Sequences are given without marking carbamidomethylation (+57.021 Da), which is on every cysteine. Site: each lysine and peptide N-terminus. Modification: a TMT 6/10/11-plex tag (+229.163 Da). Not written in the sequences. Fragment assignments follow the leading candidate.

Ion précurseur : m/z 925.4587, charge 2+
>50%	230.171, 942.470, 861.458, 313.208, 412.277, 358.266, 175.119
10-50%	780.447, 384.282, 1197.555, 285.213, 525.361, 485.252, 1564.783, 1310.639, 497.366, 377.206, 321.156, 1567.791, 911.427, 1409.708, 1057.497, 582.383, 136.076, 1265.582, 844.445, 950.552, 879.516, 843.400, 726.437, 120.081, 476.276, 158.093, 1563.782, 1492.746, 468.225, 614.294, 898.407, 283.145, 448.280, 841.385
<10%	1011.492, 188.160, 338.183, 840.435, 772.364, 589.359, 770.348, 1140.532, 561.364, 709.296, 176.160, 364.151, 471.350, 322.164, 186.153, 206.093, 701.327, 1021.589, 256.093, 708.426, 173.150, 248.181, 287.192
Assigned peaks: 120.081 -> Imm-F; 136.076 -> Imm-Y; 158.093 -> y1-NH3; 175.119 -> y1; 230.171 -> intact tag; 321.156 -> y2-NH3; 338.183 -> y2; 364.151 -> SEF internal; 377.206 -> b1; 412.277 -> b2-CH4SO; 448.280 -> a2; 468.225 -> y3-NH3; 476.276 -> b2; 485.252 -> y3; 525.361 -> b3-CH4SO; 561.364 -> a3; 582.383 -> b4-CH4SO; 589.359 -> b3; 614.294 -> y4; 701.327 -> y5; 772.364 -> y6; 843.400 -> y7; 844.445 -> b6-CH4SO; 942.470 -> y8; 1057.497 -> y9; 1140.532 -> y10-CH4SO; 1197.555 -> y11-CH4SO; 1310.639 -> y12-CH4SO; 1409.708 -> y13-CH4SO
First choice: M(ox)VIGM(ox)DVAASEFYR
Chance of being right: 0.99
PTMs: oxidation on M1 and oxidation on M5; Chemical formula: C78[13C]4H129N18[15N]O25S2; Theoretical neutral mass: 1848.8953 Da; Mass error: +4.1 ppm; Explained intensity: 52%; Cleavages seen: 12 of 13; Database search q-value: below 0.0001; Protein match: Gamma-enolase (Eno2, P17183); Residues: 240-253; Taxon: Mus musculus

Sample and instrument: The specimen is from Mus musculus. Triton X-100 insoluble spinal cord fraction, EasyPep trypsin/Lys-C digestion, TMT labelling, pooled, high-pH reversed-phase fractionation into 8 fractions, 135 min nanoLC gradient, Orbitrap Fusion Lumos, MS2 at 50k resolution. Sample conditions: material: spinal cord, Triton X-100 insoluble fraction; extract: 0.5% Triton X-100 insoluble fraction. The peptides result from digestion with trypsin. The instrument used was Orbitrap Fusion Lumos.